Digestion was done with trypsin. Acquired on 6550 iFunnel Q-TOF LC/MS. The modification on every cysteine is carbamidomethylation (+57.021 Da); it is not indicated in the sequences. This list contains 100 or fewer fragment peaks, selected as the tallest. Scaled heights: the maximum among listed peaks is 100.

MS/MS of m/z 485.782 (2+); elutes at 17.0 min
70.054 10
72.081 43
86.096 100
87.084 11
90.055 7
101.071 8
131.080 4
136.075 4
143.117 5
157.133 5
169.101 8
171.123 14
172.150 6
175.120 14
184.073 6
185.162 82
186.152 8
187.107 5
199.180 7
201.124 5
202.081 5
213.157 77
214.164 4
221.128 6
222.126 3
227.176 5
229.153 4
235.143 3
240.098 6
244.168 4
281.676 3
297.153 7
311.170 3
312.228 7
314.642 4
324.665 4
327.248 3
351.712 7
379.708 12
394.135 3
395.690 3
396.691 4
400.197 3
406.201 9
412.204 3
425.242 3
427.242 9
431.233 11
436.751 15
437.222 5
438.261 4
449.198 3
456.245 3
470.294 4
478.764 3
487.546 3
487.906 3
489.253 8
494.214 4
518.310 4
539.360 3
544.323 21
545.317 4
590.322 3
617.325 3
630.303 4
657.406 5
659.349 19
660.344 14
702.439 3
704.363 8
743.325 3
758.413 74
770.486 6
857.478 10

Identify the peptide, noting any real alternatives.
LVVDIQQR
P(correct): 99%
Other possibilities: none close

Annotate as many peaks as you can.
imm(V) (72.081), imm(L/I) (86.096), imm(Q) (101.071), y1 (175.120), a2 (185.162), b2 (213.157), b3 (312.228), y6++ (379.708), y3 (431.233), int VDIQ (456.245), y4 (544.323), y5 (659.349), y6 (758.413), y7 (857.478)